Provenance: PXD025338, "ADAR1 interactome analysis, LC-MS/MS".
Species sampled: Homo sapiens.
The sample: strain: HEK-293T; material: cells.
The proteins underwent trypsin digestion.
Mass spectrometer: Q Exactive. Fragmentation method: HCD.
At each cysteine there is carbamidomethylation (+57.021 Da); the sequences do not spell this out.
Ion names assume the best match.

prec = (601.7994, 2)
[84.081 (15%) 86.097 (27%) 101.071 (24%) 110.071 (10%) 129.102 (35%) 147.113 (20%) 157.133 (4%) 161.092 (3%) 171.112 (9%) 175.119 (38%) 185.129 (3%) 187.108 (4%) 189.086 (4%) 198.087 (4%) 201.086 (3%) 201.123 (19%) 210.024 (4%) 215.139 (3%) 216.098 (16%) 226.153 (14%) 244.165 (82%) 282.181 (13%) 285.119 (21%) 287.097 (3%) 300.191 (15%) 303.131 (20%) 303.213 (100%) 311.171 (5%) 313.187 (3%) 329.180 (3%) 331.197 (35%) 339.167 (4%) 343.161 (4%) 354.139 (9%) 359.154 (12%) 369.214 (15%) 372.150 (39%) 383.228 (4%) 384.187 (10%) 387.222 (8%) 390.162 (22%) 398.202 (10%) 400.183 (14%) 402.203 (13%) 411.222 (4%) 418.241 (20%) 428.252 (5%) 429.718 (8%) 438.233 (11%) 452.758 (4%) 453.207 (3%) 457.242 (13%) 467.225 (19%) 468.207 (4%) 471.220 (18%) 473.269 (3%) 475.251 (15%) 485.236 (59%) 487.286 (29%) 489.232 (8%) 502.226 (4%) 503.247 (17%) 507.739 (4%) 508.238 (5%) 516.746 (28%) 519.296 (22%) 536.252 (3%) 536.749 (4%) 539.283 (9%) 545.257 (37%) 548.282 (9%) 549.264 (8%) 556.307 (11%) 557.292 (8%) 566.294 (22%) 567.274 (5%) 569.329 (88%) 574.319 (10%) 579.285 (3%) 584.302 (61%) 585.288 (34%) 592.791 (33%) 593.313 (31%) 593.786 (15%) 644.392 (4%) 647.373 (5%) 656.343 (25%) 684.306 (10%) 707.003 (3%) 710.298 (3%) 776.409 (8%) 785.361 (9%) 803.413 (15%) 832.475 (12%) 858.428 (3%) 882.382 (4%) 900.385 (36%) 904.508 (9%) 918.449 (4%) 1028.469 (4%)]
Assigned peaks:
mz,ion
84.081,K-NH3 immonium
86.097,L/I immonium
110.071,H immonium
171.112,b2
175.119,y1
287.097,internal-GND
303.213,y2
354.139,internal-HTN(+0.98)
400.183,b4
418.241,y3
507.739,y8-H2O^2
508.238,y8-NH3^2
516.746,y8^2
519.296,y4
536.252,y9-H2O^2
536.749,y9-NH3^2
545.257,y9^2
592.791,p-H2O^2
656.343,y5
684.306,b6
785.361,b7
803.413,y6
882.382,b8-H2O
900.385,b8
918.449,y7
1028.469,b9
Possible identities:
  LGNDFHTN(+0.98)KR 99%
Modifications: deamidation on N8 | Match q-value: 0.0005 | From protein: Small ribosomal subunit protein eS17 (RPS17, P08708) | Residues: 24-33 | Species: Homo sapiens | Residues whose order the peaks leave open: none